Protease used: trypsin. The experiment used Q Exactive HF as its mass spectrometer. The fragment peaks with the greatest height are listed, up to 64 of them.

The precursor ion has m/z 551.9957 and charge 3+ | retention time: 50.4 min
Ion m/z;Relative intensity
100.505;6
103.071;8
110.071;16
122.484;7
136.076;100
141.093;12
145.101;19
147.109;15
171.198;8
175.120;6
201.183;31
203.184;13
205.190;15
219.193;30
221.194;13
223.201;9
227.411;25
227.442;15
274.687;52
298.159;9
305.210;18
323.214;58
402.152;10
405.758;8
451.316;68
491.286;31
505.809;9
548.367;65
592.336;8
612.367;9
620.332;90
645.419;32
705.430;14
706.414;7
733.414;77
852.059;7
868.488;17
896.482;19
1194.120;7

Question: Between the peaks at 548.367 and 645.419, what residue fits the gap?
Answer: Gap 97.052: proline (P), residue mass 97.053.

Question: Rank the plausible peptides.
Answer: (itraq8)-WELYIPPK(itraq8)
Certainty: near certain

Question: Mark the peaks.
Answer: 136.076: imm(Y), 274.687: y2++, 305.210: intact tag, 323.214: y3++, 451.316: y1, 491.286: b1, 548.367: y2, 592.336: a2, 620.332: b2, 645.419: y3, 733.414: b3, 868.488: a4, 896.482: b4